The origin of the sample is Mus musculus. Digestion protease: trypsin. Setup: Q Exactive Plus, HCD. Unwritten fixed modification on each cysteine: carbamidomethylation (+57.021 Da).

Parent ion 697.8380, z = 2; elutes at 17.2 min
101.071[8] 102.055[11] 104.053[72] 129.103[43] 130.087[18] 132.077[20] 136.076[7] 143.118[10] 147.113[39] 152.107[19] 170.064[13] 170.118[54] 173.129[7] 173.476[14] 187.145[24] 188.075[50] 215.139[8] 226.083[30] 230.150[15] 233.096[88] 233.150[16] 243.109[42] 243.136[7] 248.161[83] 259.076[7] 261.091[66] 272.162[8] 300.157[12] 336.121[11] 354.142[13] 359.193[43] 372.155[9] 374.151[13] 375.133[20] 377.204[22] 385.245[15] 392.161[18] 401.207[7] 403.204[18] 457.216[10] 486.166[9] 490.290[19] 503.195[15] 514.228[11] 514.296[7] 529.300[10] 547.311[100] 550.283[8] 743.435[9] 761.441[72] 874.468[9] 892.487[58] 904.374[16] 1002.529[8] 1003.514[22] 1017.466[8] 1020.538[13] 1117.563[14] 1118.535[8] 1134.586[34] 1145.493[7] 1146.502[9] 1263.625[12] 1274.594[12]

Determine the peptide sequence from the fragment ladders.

With m/z 697.8380 and charge 2+, the precursor has a neutral mass of 1393.661 Da.

Reading from the C-terminal end, the y series starts at water plus a proton (19.018):
y1 147.113: +128.095 = K
y2 248.161: +101.048 = T
y3 377.204: +129.043 = E
y4 490.290: +113.086 = L/I
y5 547.311: +57.021 = G
y? 761.441: +214.130 = a gap that may be L/I + T (this step gives no order)
y? 892.487: +131.046 = M
y? 1020.538: +128.051 = Q
y? 1134.586: +114.048 = N
y? 1263.625: +129.039 = E
Spacing between the final y ion and MH+: 131.04 = M

We read the b series from the N-terminus, starting from a proton (1.007):
b2 261.091: +260.084 = a gap that may be E + M (this step gives no order)
b3 375.133: +114.042 = N
b4 503.195: +128.062 = Q

Partial sequence: MENQM<gap 214.130>GLETK. Read L as L or I.

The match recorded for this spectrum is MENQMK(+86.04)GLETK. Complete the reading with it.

Gap 214.130 -> K(+86.04) (214.132)
The whole peptide comes to 1393.658 Da, against 1393.661 measured.

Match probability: 90%
Explained peaks:
547.311: y5
233.096: a2
248.161: y2
104.053: M immonium
761.441: y6
261.091: b2
892.487: y7
129.103: y1-H2O
359.193: y3-H2O
243.109: internal NQ
147.113: y1
1134.586: y9
1003.514: y8-NH3
377.204: y3
375.133: b3
490.290: y4
130.087: y1-NH3
403.204: internal MK(+86.04)G
503.195: b4
230.150: y2-H2O
385.245: internal K(+86.04)GL
1117.563: y9-NH3
1020.538: y8
354.142: internal ENQ-H2O
374.151: internal NQM
1263.625: y10
300.157: internal GLE
102.055: E immonium
529.300: y5-H2O
372.155: internal ENQ
743.435: y6-H2O
874.468: y7-H2O
486.166: b4-NH3
215.139: internal LE-CO
1002.529: y8-H2O
101.071: Q immonium
272.162: internal K(+86.04)G
401.207: internal GLET
243.136: internal LE